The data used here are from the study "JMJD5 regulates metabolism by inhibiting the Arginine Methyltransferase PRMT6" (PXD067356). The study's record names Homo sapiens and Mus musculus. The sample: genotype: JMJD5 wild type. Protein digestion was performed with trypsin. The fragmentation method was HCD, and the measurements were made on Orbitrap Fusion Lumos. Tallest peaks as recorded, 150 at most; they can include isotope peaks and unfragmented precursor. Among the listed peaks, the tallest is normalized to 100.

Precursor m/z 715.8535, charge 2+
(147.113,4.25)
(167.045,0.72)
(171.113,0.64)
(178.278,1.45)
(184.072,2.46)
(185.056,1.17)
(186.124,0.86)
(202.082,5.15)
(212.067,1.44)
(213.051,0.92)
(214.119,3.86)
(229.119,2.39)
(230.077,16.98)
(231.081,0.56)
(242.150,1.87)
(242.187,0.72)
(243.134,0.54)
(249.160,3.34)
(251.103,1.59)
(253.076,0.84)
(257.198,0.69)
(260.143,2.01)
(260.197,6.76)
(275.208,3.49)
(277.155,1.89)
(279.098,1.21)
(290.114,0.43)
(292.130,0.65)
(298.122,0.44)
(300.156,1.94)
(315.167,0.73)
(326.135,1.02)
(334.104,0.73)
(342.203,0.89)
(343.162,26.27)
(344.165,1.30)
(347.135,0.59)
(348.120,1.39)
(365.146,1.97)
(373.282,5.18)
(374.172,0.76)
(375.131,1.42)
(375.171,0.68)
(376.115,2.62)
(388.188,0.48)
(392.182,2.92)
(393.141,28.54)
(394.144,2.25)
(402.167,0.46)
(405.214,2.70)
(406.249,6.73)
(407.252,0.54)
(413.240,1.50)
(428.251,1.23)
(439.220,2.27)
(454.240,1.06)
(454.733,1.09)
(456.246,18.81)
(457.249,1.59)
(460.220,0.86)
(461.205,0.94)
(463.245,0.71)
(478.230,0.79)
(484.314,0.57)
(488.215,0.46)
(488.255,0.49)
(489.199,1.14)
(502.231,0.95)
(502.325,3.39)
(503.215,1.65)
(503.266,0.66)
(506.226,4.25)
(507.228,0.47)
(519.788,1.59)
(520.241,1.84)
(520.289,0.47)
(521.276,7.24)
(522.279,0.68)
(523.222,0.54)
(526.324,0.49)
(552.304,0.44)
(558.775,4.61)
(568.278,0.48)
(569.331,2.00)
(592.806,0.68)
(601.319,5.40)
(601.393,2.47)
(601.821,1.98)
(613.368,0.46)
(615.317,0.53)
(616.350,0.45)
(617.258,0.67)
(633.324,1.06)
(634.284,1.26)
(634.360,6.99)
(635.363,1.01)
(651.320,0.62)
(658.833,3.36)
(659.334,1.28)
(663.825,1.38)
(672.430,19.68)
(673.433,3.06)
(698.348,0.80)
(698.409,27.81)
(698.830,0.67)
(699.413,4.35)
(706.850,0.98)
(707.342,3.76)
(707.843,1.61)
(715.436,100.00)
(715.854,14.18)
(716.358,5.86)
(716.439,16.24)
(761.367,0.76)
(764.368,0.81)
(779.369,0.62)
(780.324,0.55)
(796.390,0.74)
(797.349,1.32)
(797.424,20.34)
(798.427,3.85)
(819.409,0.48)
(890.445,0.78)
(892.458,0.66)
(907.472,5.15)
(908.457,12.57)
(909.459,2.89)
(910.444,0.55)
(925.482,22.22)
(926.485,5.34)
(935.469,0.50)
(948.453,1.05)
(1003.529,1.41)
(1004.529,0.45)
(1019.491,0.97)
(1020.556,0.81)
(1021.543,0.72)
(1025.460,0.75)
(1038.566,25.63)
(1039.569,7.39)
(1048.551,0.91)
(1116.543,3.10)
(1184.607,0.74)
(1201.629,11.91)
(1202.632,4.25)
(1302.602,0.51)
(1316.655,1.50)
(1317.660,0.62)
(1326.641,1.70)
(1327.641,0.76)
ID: NDYLQYLDMKK (secure)
PTMs: none
Calculated monoisotopic mass: 1429.6912 Da
Precursor error: +0.9 ppm
Bonds covered: 10 of 10
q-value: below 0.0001
Species: Homo sapiens
Fragment ions:
ion	m/z
y1	147.113
a2	202.082
b2-H2O	212.067
b2-NH3	213.051
int(LD)	229.119
b2	230.077
b2 iso1	231.081
int(LQ)	242.150
int(YL-CO)	249.160
int(DY-CO)	251.103
y2-H2O	257.198
int(MK)	260.143
y2	275.208
int(YL)	277.155
int(DY)	279.098
int(QY)	292.130
a3	365.146
b3-H2O	375.131
int(DMK)	375.171
b3-NH3	376.115
int(DYL)	392.182
b3	393.141
b3 iso1	394.144
int(YLQ)	405.214
y3	406.249
y3 iso1	407.252
y7-H2O^2+	454.240
y7-NH3^2+	454.733
y7^2+	463.245
a4	478.230
b4-H2O	488.215
int(LDMK)	488.255
b4-NH3	489.199
y4-H2O	503.266
b4	506.226
b4 iso1	507.228
y8^2+	519.788
int(DYLQ)	520.241
y8^2+ iso1	520.289
y4	521.276
y4 iso1	522.279
int(YLDM)	523.222
int(YLQY)	568.278
y9-NH3^2+	592.806
y9^2+	601.319
y9^2+ iso1	601.821
y5-H2O	616.350
b5-NH3	617.258
b5	634.284
y5	634.360
y5 iso1	635.363
y10^2+	658.833
y10^2+ iso1	659.334
parent-H2O^2+	706.850
parent-NH3^2+	707.342
parent-NH3^2+ iso1	707.843
parent^2+	715.854
parent^2+ iso1	716.358
b6-NH3	780.324
b6	797.349
y6	797.424
y6 iso1	798.427
y7-H2O	907.472
y7-NH3	908.457
y7-NH3 iso1	909.459
y7	925.482
y7 iso1	926.485
y8-H2O	1020.556
y8-NH3	1021.543
b8	1025.460
y8	1038.566
y8 iso1	1039.569
y9-NH3	1184.607
y9	1201.629
y9 iso1	1202.632
y10	1316.655
y10 iso1	1317.660